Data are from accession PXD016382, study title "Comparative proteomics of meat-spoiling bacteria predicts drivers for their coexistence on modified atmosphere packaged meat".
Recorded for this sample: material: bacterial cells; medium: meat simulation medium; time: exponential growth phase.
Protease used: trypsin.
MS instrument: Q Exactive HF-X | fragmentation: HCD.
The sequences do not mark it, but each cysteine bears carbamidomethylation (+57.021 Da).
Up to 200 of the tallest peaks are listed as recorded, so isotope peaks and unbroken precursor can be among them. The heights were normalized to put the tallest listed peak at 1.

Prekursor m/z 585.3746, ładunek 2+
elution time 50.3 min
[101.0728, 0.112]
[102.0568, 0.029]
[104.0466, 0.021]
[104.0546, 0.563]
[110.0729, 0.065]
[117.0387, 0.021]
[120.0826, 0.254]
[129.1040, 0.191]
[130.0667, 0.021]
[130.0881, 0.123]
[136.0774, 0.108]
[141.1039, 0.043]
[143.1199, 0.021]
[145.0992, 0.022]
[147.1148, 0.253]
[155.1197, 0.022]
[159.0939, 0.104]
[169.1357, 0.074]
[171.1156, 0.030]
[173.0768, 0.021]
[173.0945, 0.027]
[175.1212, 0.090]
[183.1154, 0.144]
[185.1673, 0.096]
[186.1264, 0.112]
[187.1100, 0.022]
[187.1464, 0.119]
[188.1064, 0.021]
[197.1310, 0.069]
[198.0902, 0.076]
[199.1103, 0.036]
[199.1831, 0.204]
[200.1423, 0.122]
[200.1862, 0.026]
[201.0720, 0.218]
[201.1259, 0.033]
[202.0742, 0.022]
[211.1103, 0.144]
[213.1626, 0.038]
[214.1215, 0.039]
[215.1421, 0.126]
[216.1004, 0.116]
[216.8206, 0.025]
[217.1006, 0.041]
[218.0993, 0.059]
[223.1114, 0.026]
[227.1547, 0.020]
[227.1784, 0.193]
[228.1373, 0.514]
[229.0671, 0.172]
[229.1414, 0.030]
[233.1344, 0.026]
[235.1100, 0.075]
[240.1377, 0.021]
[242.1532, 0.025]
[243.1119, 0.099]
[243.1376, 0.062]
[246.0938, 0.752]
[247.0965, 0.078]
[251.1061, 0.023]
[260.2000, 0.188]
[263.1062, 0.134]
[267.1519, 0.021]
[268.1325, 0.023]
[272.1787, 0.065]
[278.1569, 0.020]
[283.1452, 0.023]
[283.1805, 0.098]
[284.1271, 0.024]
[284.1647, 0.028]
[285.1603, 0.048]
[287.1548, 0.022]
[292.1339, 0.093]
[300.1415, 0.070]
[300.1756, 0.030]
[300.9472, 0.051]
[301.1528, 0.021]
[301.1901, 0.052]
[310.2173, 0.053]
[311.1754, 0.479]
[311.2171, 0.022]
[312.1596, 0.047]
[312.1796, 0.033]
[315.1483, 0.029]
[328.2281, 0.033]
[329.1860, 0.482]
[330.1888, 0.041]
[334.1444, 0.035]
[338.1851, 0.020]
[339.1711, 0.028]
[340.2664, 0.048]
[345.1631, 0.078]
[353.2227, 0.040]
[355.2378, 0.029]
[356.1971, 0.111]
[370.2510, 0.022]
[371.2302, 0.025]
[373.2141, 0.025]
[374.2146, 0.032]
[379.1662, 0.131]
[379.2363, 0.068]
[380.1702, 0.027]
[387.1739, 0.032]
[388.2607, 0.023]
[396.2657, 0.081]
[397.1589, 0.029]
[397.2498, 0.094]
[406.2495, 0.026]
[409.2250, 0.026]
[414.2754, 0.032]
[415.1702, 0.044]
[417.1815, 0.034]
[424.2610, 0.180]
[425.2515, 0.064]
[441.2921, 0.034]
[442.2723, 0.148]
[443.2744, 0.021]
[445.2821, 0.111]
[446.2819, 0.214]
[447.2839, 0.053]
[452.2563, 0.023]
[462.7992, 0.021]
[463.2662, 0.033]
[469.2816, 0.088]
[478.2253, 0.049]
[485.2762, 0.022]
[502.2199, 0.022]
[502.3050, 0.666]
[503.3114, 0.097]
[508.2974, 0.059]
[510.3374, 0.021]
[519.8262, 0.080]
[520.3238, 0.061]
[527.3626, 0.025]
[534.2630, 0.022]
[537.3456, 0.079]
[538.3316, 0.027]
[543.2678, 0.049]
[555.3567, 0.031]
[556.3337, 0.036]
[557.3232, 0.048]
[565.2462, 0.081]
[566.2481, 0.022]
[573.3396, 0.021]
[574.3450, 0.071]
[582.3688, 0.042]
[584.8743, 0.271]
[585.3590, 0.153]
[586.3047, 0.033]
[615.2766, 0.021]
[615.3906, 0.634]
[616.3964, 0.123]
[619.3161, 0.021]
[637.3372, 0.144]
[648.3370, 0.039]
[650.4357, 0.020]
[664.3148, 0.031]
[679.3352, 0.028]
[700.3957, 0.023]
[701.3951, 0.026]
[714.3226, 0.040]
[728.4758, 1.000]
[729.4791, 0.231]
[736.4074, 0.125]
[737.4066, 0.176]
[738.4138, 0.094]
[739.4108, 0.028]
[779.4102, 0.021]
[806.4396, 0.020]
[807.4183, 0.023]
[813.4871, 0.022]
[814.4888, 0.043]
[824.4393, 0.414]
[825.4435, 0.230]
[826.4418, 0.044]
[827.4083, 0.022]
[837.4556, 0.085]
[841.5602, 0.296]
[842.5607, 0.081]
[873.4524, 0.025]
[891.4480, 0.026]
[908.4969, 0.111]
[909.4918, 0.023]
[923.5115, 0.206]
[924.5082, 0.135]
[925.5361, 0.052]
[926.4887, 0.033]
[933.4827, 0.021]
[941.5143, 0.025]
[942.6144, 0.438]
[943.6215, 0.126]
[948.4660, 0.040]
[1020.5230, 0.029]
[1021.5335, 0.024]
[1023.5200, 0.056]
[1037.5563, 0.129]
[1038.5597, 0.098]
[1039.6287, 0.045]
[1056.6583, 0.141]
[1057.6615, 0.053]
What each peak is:
147.1148,y1 +K
260.2000,y2 +L
388.2607,y3 +Q
445.2821,y4 +G
502.3050,y5 +G
615.3906,y6 +I
728.4758,y7 +L
841.5602,y8 +I
942.6144,y9 +T
1056.6583,y10 +N
228.1373,b2 +IN
329.1860,b3 +T
442.2723,b4 +I
555.3567,b5 +L
129.1040,y1-H2O
130.0881,y1-NH3
370.2510,y3-H2O
371.2302,y3-NH3
485.2762,y5-NH3
462.7992,y9-H2O(2+)
1039.6287,y10-NH3
519.8262,y10-H2O(2+)
211.1103,b2-NH3
311.1754,b3-H2O
312.1596,b3-NH3
424.2610,b4-H2O
537.3456,b5-H2O
538.3316,b5-NH3
650.4357,b6-H2O
200.1423,a2
301.1901,a3
414.2754,a4
527.3626,a5
143.1199,IG-CO internal
171.1156,IG internal
187.1464,TI-CO internal
188.1064,NT-CO internal
197.1310,TI-H2O internal
198.0902,NT-H2O internal
199.1831,IL-CO internal
215.1421,TI internal
216.1004,NT internal
227.1784,IL internal
242.1532,QL internal
243.1119,GGQ internal
310.2173,TIL-H2O internal
328.2281,TIL internal
340.2664,ILI internal
356.1971,IGGQ internal
101.0728,immonium Q
200.1862,IL-CO internal M+1
229.1414,b2 M+1
312.1796,b3-H2O M+1
330.1888,b3 M+1
443.2744,b4 M+1
503.3114,y5 M+1
520.3238,y10-H2O(2+) M+1
616.3964,y6 M+1
729.4791,y7 M+1
842.5607,y8 M+1
943.6215,y9 M+1
1057.6615,y10 M+1
Possible identities: {"INTILIGGQLK": "very strong, 99%"}
Modified residues: none
Calculated monoisotopic mass: 1168.7180 Da
Precursor mass error: +14.3 ppm
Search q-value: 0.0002
Protein: DeoR/GlpR family DNA-binding transcription regulator (RAK27_05925, A0AAW9JUA1)
Protein positions: 134-144
Species: Carnobacterium maltaromaticum
Precursor neutral mass: 1168.735 Da
Another precursor seems to contribute: MNVSYQWLK (2+), giving b2 246.0938, b3 345.1631, y3 446.2819, y4 574.3450, y5 737.4066, y6 824.4393, y7 923.5115, y8 1037.5563